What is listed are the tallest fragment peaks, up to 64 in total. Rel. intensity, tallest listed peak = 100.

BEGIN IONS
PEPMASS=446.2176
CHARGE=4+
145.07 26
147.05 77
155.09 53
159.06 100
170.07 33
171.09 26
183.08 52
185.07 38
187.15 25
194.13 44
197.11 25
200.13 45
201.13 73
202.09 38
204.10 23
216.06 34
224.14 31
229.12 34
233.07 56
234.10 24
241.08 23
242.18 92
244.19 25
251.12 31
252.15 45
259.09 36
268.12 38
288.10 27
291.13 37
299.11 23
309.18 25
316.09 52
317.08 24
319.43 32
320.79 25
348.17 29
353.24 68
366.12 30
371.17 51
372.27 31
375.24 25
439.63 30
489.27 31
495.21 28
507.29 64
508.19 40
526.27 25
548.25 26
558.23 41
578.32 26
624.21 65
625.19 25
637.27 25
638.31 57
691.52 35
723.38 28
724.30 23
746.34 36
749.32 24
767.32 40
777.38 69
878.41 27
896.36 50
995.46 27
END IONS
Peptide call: YDGK[+8.0142]WEVEEMK[+8.0142]ESK[+8.0142], 0.99
Formula: C59[13C]18H116N12[15N]6O27S
Precursor error: +0.5 ppm
Share of listed intensity explained: 25%
Species: Homo sapiens
Measured neutral mass: 1780.841 Da
Marked peaks:
imm. W: 159.06
y2: 242.18
y4: 507.29
y5: 638.31
y1: 155.09
y3: 371.17
y7: 896.36
y6: 767.32
a2: 251.12
y7-H2O: 878.41
y8: 995.46
y6-H2O: 749.32

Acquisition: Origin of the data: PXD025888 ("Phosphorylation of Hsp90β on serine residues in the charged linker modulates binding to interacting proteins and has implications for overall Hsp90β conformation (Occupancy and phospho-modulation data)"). The sample derives from Homo sapiens. Measurements were performed with Orbitrap Fusion as the instrument. Expect fragment mass errors of up to 0.5 m/z.